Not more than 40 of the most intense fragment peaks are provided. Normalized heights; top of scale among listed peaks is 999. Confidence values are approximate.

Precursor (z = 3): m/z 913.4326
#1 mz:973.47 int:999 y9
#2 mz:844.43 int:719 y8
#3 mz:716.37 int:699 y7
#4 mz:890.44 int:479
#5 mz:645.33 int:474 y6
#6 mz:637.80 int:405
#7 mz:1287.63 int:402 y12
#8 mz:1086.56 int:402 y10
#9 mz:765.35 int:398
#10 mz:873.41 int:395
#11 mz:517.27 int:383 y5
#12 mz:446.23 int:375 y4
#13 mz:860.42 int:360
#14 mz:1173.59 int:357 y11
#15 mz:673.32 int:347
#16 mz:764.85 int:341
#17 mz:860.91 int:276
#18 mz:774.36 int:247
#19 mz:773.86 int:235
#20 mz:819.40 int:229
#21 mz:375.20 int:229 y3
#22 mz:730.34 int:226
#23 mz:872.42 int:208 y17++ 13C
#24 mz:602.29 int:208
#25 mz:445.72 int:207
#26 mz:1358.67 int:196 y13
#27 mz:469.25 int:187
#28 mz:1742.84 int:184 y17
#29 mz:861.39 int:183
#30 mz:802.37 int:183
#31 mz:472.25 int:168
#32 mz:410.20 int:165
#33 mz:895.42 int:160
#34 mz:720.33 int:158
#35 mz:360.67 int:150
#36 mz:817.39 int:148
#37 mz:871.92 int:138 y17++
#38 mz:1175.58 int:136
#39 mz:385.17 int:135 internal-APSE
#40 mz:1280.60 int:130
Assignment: [Acetyl]-M[Oxidation]AEIGEHVAPSEAANSLEQAQAAAER
Certainty: fairly confident
Elemental formula: C112H180N34O44S | Calculated mass: 2737.2613 Da | Mass error: +5.3 ppm | Share of listed intensity explained: 49% | Bonds covered: 12 of 25 | Protein match: Multifunctional protein CAD (CAD, P27708) | Position in protein: 522-547 | Taxon: Homo sapiens | Precursor neutral mass: 2737.276 Da | Order not shown by the fragments: M1-A9, P10-A13, A24-R26

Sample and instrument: This sample is of Homo sapiens origin. Fragmentation technique: HCD.